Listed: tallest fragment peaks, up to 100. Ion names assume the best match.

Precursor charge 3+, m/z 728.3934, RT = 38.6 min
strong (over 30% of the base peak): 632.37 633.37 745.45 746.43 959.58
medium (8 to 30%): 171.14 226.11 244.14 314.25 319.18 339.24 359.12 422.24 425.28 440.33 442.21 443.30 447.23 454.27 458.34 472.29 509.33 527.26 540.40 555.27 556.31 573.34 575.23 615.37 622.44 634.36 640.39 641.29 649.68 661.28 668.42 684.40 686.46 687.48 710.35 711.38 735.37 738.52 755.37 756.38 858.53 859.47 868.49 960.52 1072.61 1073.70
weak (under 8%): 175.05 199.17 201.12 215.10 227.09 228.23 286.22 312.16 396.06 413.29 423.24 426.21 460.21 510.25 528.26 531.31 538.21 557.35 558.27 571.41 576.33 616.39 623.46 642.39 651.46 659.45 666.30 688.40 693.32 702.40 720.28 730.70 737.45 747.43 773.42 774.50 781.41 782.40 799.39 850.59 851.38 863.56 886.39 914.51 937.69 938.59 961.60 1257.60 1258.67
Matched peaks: y3 at 319.18, y4 at 447.23, y5 at 575.23, y6 at 632.37, y7 at 745.45, y8 at 858.53, y9 at 959.58, y10 at 1072.61, y12++ at 649.68, b4 at 472.29, b5 at 573.34, b6 at 686.46, b7 at 799.39, y2-H2O at 244.14, y6-NH3 at 615.37, y12-H2O++ at 640.39, b3-H2O at 339.24, b4-H2O at 454.27, b5-H2O at 555.27, b6-H2O at 668.42, b7-H2O at 781.41, b8-H2O at 868.49, a2 at 201.12, y5 iso1 at 576.33, y6 iso1 at 633.37, b6 iso1 at 687.48, y7 iso1 at 746.43, y8 iso1 at 859.47, y9 iso1 at 960.52, y10 iso1 at 1073.70
Candidate sequences: {"IDQDTIISPQLTLLGQQGSR": "firm, 99%"}
Modifications: none
Theoretical neutral mass: 2182.1594 Da
Precursor error: -0.5 ppm
Precursor neutral mass: 2182.158 Da

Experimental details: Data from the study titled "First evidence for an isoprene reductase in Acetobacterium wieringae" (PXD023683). Sample details: organism: enrichment culture (Acetobacterium wieringae and Comamonas sp.); material: cells; medium: H2/bicarbonate minimal medium; treatment: no isoprene; time: 10 days. For digestion, trypsin was used. Mass spectrometer: Orbitrap Fusion Lumos. Fragmentation method: HCD. Fragment m/z values are accurate only to about 0.5.